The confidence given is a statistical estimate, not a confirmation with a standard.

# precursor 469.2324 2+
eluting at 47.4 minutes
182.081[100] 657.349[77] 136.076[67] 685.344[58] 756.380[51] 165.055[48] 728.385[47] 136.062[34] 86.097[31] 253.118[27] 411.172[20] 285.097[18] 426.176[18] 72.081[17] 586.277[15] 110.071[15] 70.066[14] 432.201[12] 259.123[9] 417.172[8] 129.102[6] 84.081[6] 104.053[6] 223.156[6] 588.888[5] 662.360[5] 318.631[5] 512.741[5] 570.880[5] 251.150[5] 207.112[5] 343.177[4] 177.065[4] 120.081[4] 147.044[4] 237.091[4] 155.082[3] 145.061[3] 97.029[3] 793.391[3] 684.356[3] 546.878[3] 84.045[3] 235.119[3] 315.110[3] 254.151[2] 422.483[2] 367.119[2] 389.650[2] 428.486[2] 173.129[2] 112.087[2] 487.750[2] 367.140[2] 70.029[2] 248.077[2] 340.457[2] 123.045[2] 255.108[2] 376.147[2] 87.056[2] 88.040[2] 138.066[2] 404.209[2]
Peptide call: SGMRPGVAY
P(correct): 99%
Modifications: none; Chemical formula: C40H64N12O12S; Intensity explained: 62%; Bonds covered: 6 of 8; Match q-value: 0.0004; Protein's organism: Homo sapiens; Neutral mass: 936.450 Da; Stretches of unproven order: S1-G2, P5-G6
Marked peaks:
y1+ 182.081
a7+ 657.349
immonium Y 136.076
b7+ 685.344
b8+ 756.380
a8+ 728.385
y2+ 253.118
immonium V 72.081
b6+ 586.277
immonium P 70.066
b4+ 432.201
immonium M 104.053
y6+ 662.360
b7++ 343.177
internal PG 155.082
b2+ 145.061
internal PGV 254.151
immonium R-NH3 112.087
a4+ 404.209

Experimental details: The sample was sourced from Homo sapiens. Measurement was carried out with no protease digestion. Analysis was carried out on orbitrap.